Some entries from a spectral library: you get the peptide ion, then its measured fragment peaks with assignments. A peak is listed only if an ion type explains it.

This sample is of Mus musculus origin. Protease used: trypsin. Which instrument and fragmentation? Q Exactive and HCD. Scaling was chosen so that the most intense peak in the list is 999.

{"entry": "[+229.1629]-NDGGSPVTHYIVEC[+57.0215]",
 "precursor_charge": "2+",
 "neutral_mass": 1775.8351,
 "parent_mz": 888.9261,
 "msms": [[110.072, 999, "imm H"], [133.043, 17, "imm C(cam)"], [136.076, 81, "imm Y"], [169.134, 42, "internal-PV-CO"], [179.048, 78, "y1"], [197.129, 22, "internal-PV"], [201.124, 25, "internal-VT"], [211.119, 87, "internal-TH-CO"], [221.104, 21, "internal-TH-H2O"], [229.118, 18, "internal-VE"], [230.170, 171, "tag ion"], [239.114, 85, "internal-TH"], [249.160, 54, "internal-YI-CO"], [273.135, 75, "internal-HY-CO"], [277.155, 39, "internal-YI"], [280.166, 101, "internal-PVT-H2O"], [290.081, 93, "y2-H2O"], [298.177, 30, "internal-PVT"], [301.130, 75, "internal-HY"], [308.091, 22, "y2"], [344.213, 59, "b1"], [402.177, 78, "internal-THY"], [414.215, 26, "internal-HYI"], [459.240, 202, "b2"], [515.262, 18, "internal-THYI"], [516.263, 36, "b3"], [538.770, 280, "b9-H2O++"], [547.775, 332, "b9++"], [573.283, 84, "b4"], [620.302, 24, "b10-H2O++"], [629.307, 173, "b10++"], [632.320, 89, "a5"], [642.304, 112, "b5-H2O"], [660.315, 414, "b5"], [685.850, 39, "b11++"], [711.386, 24, "internal-PVTHYI"], [739.356, 30, "b6-H2O"], [757.370, 25, "b6"], [828.441, 85, "a7"], [856.436, 282, "b7"], [929.490, 40, "a8"], [939.473, 409, "b8-H2O"], [957.484, 380, "b8"], [1094.544, 27, "b9"]]}
Estimated confidence: 0.99

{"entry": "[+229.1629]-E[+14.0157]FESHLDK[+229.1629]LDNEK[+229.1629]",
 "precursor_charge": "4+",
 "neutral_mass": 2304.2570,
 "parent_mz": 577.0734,
 "msms": [[102.055, 139, "imm E"], [110.072, 963, "imm H"], [120.081, 109, "imm F"], [207.089, 21, "internal-SH-H2O"], [223.155, 25, "internal-HL-CO"], [225.098, 115, "internal-SH"], [230.171, 999, "tag ion"], [251.151, 24, "internal-HL"], [345.234, 32, "a1"], [373.229, 137, "b1"], [376.276, 260, "y1"], [428.214, 24, "b5-H2O++"], [437.219, 70, "b5++"], [445.297, 27, "internal-DK[+229.1629]-CO"], [473.294, 71, "internal-DK[+229.1629]"], [487.306, 23, "y2-H2O"], [492.299, 36, "a2"], [505.319, 74, "y2"], [520.298, 111, "b2"], [586.377, 77, "internal-LDK[+229.1629]"], [602.870, 189, "y6++"], [619.362, 172, "y3"], [621.343, 87, "a3"], [649.339, 296, "b3"], [660.384, 96, "y7++"], [660.888, 128, "y7++ isotope"], [708.377, 93, "a4"], [716.923, 91, "y8++"], [718.361, 128, "b4-H2O"], [734.386, 21, "y4"], [736.371, 363, "b4"], [873.436, 40, "b5"]]}
Estimated confidence: 0.90

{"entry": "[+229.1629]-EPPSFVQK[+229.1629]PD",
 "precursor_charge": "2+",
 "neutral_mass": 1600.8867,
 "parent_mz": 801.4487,
 "msms": [[120.081, 37, "imm F"], [230.170, 999, "tag ion"], [231.097, 33, "y2"], [282.144, 22, "internal-PPS"], [314.150, 19, "internal-PSF-H2O"], [331.217, 273, "a1"], [332.160, 24, "internal-PSF"], [359.212, 323, "b1"], [429.213, 31, "internal-PPSF"], [456.265, 39, "b2"], [528.281, 26, "internal-PPSFV"], [585.393, 14, "internal-VQK[+229.1629]"], [588.355, 38, "y3"], [622.347, 120, "y9++"], [640.347, 20, "b4"], [656.339, 29, "internal-PPSFVQ"], [686.405, 45, "b8++"], [698.404, 22, "y4-H2O"], [699.388, 19, "y4-NH3"], [716.413, 31, "y4"], [759.423, 12, "a5"], [787.415, 21, "b5"], [815.485, 26, "y5"], [886.484, 14, "b6"], [916.545, 34, "internal-PSFVQK[+229.1629]"], [962.551, 15, "y6"], [1031.570, 28, "y7-H2O"], [1049.583, 18, "y7"], [1146.638, 13, "y8"], [1147.632, 16, "y8 isotope"], [1243.691, 68, "y9"]]}
Estimated confidence: 0.99

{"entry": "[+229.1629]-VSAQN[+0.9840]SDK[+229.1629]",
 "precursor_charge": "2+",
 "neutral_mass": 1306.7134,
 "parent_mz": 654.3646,
 "msms": [[230.171, 999, "tag ion"], [301.244, 256, "a1"], [329.239, 248, "b1"], [376.276, 586, "y1"], [388.276, 16, "a2"], [416.271, 142, "b2"], [459.313, 45, "a3"], [469.295, 29, "b3-H2O"], [487.311, 48, "b3"], [491.303, 36, "y2"], [560.320, 57, "y3-H2O"], [578.335, 231, "y3"], [615.367, 44, "b4"], [645.858, 37, "precursor-NH3++"], [693.362, 69, "y4"], [730.394, 151, "b5"], [804.398, 15, "y5-NH3"], [821.418, 13, "y5"], [892.458, 13, "y6"], [932.452, 135, "b7"], [979.491, 129, "y7"]]}
Estimated confidence: 0.99

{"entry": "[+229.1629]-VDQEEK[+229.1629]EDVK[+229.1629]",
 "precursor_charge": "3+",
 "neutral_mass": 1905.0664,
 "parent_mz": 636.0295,
 "msms": [[102.056, 34, "imm E"], [230.170, 999, "tag ion"], [301.244, 147, "a1"], [329.239, 146, "b1"], [376.276, 292, "y1"], [444.266, 469, "b2"], [475.345, 560, "y2"], [538.839, 74, "y5++"], [544.330, 37, "a3"], [572.324, 54, "b3"], [590.373, 86, "y3"], [594.350, 37, "y6-H2O++"], [602.338, 50, "internal-K[+229.1629]ED"], [603.360, 44, "y6++"], [603.864, 48, "y6++ isotope"], [630.028, 24, "precursor-H2O+++"], [673.376, 51, "a4"], [701.361, 68, "b4"], [716.372, 308, "b8++"], [719.416, 53, "y4"], [722.904, 39, "y8-H2O++"], [723.399, 68, "y8-NH3++"], [723.901, 75, "y8-NH3++ isotope"], [731.911, 84, "y8++"], [765.904, 45, "b9++"], [789.424, 59, "y9++"], [830.407, 70, "b5"]]}
Estimated confidence: 0.99